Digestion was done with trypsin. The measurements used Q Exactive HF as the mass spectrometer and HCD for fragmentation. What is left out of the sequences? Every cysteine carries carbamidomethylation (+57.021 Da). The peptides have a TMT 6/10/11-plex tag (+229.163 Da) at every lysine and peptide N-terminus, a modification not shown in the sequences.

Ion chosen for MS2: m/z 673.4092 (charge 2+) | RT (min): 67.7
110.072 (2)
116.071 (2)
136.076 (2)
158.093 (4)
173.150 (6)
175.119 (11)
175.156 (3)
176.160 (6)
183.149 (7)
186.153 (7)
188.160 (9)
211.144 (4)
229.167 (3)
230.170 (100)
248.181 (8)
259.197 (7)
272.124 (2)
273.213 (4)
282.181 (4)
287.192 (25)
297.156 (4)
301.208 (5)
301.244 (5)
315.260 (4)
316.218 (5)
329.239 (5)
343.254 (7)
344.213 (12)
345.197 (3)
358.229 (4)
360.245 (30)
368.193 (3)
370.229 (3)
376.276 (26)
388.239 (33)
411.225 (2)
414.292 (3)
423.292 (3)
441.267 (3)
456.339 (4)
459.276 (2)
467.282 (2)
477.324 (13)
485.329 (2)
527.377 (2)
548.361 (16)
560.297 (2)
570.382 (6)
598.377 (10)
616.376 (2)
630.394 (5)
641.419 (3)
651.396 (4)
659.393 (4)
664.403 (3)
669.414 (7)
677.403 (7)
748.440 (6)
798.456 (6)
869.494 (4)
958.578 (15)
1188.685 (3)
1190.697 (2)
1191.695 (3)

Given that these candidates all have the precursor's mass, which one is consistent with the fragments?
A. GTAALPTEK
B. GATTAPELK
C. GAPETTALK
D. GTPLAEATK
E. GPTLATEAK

Choose D, GTPLAEATK.

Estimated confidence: almost certain
Marked peaks: 376.28 -> y_1; 477.32 -> y_2; 548.36 -> y_3; 677.40 -> y_4; 748.44 -> y_5; 958.58 -> y_7; 287.19 -> b_1; 388.24 -> b_2; 598.38 -> b_4; 669.41 -> b_5; 798.46 -> b_6; 869.49 -> b_7; 659.39 -> y_4-H2O; 370.23 -> b_2-H2O; 467.28 -> b_3-H2O; 259.20 -> a_1; 360.25 -> a_2; 570.38 -> a_4; 641.42 -> a_5; 664.40 -> parent-H2O^2+; 183.15 -> PL-CO internal; 211.14 -> PL internal; 272.12 -> AEA internal; 282.18 -> PLA internal; 411.23 -> PLAE internal; 230.17 -> cleaved tag